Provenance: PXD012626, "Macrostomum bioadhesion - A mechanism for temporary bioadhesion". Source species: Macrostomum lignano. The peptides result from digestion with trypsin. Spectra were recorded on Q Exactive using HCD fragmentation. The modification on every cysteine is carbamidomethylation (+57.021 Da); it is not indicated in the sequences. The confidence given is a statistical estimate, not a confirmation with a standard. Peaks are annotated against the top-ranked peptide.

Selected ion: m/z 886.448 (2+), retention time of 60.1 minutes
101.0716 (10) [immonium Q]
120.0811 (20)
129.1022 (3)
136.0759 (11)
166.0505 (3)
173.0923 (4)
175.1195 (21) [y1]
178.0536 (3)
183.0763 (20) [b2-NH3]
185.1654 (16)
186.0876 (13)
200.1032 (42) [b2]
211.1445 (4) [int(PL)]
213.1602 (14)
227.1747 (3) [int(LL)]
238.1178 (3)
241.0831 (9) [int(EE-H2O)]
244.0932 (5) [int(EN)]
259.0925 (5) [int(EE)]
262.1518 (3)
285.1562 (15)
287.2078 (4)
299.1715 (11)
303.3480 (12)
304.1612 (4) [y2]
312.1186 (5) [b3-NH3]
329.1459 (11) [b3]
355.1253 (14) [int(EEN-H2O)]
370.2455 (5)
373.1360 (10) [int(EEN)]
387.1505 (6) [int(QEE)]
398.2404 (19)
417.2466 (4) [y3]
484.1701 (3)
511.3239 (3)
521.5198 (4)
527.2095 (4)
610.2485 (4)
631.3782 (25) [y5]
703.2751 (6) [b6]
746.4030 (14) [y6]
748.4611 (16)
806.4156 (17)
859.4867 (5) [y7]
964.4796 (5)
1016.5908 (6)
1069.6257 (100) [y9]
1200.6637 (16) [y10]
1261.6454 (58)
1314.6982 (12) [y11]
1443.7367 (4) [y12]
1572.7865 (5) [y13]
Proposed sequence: AQEENMPLLDTLLER
Estimated confidence: confident, 99%
Explained intensity: 56%